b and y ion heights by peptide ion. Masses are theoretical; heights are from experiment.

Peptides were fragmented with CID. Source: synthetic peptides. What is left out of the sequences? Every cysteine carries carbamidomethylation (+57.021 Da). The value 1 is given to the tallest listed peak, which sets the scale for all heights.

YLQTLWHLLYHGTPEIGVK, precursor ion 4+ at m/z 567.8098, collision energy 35
208.647   0.002 <y4^2+>
246.181   0.005 <y2>
273.168   0.007 <y5^2+>
277.155   1.000 <b2>
303.203   0.018 <y3>
313.175   0.003 <y9^3+>
321.695   0.132 <y6^2+>
367.529   0.006 <y10^3+>
372.219   0.015 <y7^2+>
405.213   0.202 <b3>
405.224   0.202 <y11^3+>
416.287   0.172 <y4>
469.259   0.084 <y9^2+>
471.745   0.056 <b7^2+>
488.605   0.195 <y13^3+>
490.263   0.185 <b11^3+>
506.261   0.049 <b4>
509.270   0.070 <b12^3+>
528.287   0.047 <b8^2+>
542.952   0.156 <b13^3+>
545.329   0.137 <y5>
550.790   0.932 <y10^2+>
584.829   0.019 <b9^2+>
607.332   0.150 <y11^2+>
618.318   0.081 <b15^3+>
619.345   0.083 <b5>
642.382   0.377 <y6>
656.012   0.025 <b16^3+>
663.874   0.170 <y12^2+>
675.019   0.005 <b17^3+>
708.042   0.045 <b18^3+>
732.404   0.238 <y13^2+>
734.890   0.058 <b11^2+>
743.430   0.073 <y7>
763.401   0.040 <b12^2+>
800.451   0.201 <y8>
805.424   0.053 <b6>
813.925   0.036 <b13^2+>
825.444   0.264 <y14^2+>
862.451   0.002 <b14^2+>
881.986   0.162 <y15^2+>
926.973   0.022 <b15^2+>
932.509   0.112 <y16^2+>
937.510   0.028 <y9>
942.483   0.007 <b7>
1012.025   0.055 <b17^2+>
1055.567   0.012 <b8>
1061.560   0.001 <b18^2+>
1100.573   0.004 <y10>
1168.651   0.008 <b9>
1213.658   0.002 <y11>
1326.742   0.001 <y12>
1331.715   0.004 <b10>

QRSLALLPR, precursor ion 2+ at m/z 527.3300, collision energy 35
175.119   0.228 <y1>
243.145   0.036 <b4^2+>
272.172   0.341 <y2>
278.664   0.012 <b5^2+>
285.167   0.176 <b2>
285.192   0.176 <y5^2+>
335.206   0.016 <b6^2+>
372.199   0.079 <b3>
385.250   0.260 <y7^2+>
385.256   0.260 <y3>
391.748   0.021 <b7^2+>
440.274   0.066 <b8^2+>
463.301   0.094 <y8^2+>
485.283   0.089 <b4>
498.340   0.644 <y4>
556.320   0.093 <b5>
569.377   0.295 <y5>
669.404   0.260 <b6>
682.461   0.229 <y6>
769.493   0.882 <y7>
782.488   1.000 <b7>
879.541   0.278 <b8>
925.594   0.135 <y8>

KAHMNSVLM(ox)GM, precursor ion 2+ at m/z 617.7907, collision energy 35
200.139   0.029 <b2>
207.080   0.038 <y2>
335.160   0.005 <b6^2+>
337.198   0.100 <b3>
354.115   0.318 <y3>
384.695   0.021 <b7^2+>
441.237   0.154 <b8^2+>
467.199   0.269 <y4>
468.239   0.235 <b4>
514.754   1.000 <b9^2+>
518.225   0.014 <y9^2+>
543.265   0.741 <b10^2+>
553.743   0.038 <y10^2+>
566.268   0.071 <y5>
582.282   0.121 <b5>
653.300   0.073 <y6>
669.314   0.073 <b6>
767.343   0.121 <y7>
768.382   0.552 <b7>
881.466   0.709 <b8>
898.383   0.140 <y8>
1028.502   0.100 <b9>
1035.442   0.110 <y9>
1085.523   0.022 <b10>
1106.479   0.036 <y10>

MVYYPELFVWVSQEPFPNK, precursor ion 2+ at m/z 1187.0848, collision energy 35
358.208   0.108 <y3>
394.180   0.068 <b3>
505.277   0.037 <y4>
602.330   0.458 <y5>
616.309   0.048 <y10^2+>
654.296   0.095 <b5>
731.372   0.159 <y6>
739.377   0.056 <y12^2+>
783.338   0.079 <b6>
795.919   0.071 <y13^2+>
859.431   0.105 <y7>
860.441   0.074 <y14^2+>
896.422   0.201 <b7>
908.967   0.229 <y15^2+>
946.463   1.000 <y8>
990.499   0.397 <y16^2+>
1043.491   0.316 <b8>
1045.531   0.248 <y9>
1072.030   0.176 <y17^2+>
1121.565   0.108 <y18^2+>
1142.559   0.713 <b9>
1231.611   0.849 <y10>
1328.638   0.220 <b10>
1330.679   0.416 <y11>
1427.707   0.467 <b11>
1477.747   0.479 <y12>
1514.739   0.193 <b12>
1590.832   0.099 <y13>
1642.797   0.085 <b13>
1719.874   0.041 <y14>
1771.840   0.409 <b14>
1816.927   0.528 <y15>
1868.893   0.038 <b15>
1979.990   0.030 <y16>